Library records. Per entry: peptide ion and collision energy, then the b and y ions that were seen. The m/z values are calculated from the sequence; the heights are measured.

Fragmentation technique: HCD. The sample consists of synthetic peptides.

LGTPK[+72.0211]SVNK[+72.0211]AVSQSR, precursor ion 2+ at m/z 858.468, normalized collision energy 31
171.113 5 b2
175.119 7 y1
262.151 4 y2
272.160 7 b3
369.213 1 b4
390.210 7 y3
477.242 29 y4
535.298 1 b9^2
569.329 4 b5
576.310 11 y5
647.347 27 y6
674.365 3 y11^2
722.891 100 y12^2
773.415 5 y13^2
847.463 8 y7
869.473 1 b8
961.506 28 y8
1060.575 10 y9
1069.589 3 b9
1147.607 48 y10
1239.694 1 b11
1347.723 6 y11
1444.775 13 y12
1545.823 1 y13
1602.845 1 y14

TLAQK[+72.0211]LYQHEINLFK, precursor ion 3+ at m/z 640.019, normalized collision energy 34
147.113 68 y1
215.139 100 b2
294.181 81 y2
382.221 10 y6^2
521.308 28 y4
634.392 19 y5
652.854 15 y10^2
752.912 44 y11^2
763.435 23 y6
816.941 16 y12^2
852.459 43 y13^2
900.494 46 y7
1028.552 17 y8
1191.616 42 y9
1304.700 44 y10

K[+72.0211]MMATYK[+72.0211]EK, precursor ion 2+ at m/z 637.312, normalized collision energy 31
147.113 13 y1
276.155 9 y2
332.164 44 b2
463.204 22 b3
476.271 19 y3
534.241 1 b4
635.289 2 b5
639.335 19 y4
740.383 24 y5
811.420 42 y6
942.460 100 y7
1073.501 25 y8

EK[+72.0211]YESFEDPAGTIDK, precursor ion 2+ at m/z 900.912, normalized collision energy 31
147.113 36 y1
262.140 27 y2
330.166 80 b2
375.224 23 y3
473.230 5 y9^2
476.271 11 y4
493.229 20 b3
533.293 19 y5
590.280 2 y11^2
701.383 100 y7
816.410 22 y8
945.452 25 y9
1092.521 17 y10
1179.553 30 y11
1308.595 34 y12
1471.659 16 y13

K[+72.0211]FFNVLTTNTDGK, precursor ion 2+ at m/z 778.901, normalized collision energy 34
147.113 37 y1
204.134 23 y2
319.161 20 y3
348.192 77 b2
420.209 21 y4
495.260 54 b3
534.252 37 y5
609.303 12 b4
635.299 39 y6
708.372 20 b5
736.347 79 y7
849.431 100 y8
948.500 32 y9
1062.543 35 y10
1209.611 62 y11
1356.679 13 y12

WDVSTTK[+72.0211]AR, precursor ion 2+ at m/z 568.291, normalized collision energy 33
175.119 16 y1
246.156 6 y2
274.164 1 y4^2
302.114 49 b2
324.687 1 y5^2
401.182 4 b3
417.738 1 y7^2
446.272 10 y3
475.251 1 y8^2
488.214 1 b4
547.320 22 y4
648.367 31 y5
735.400 100 y6
834.468 72 y7
949.495 59 y8

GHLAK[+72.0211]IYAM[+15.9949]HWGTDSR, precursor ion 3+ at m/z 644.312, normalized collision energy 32
175.119 32 y1
195.088 100 b2
262.151 72 y2
268.127 3 y5^2
308.172 40 b3
377.178 4 y3
379.209 13 b4
428.240 6 b7^2
429.696 14 y7^2
478.226 5 y4
535.247 34 y5
538.733 1 y9^2
579.325 10 b5
605.805 2 b10^2
620.264 11 y10^2
676.806 6 y11^2
692.409 7 b6
698.845 1 b11^2
721.326 32 y6
776.864 5 y12^2
812.383 20 y13^2
855.472 2 b7
858.385 17 y7
868.925 11 y14^2
926.509 2 b8
1005.421 5 y8
1073.545 13 b9
1076.458 4 y9
1210.604 1 b10
1239.521 4 y10
1352.605 4 y11
1669.779 1 b14

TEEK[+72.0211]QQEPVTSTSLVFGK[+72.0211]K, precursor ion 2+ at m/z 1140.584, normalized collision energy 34
231.098 26 b2
404.250 18 y3
551.319 45 y4
560.256 20 b4
650.387 27 y5
688.315 14 b5
763.471 13 y6
850.503 11 y7
1038.583 14 y9
1139.631 28 y10
1141.537 47 b9
1335.752 100 y12
1464.794 25 y13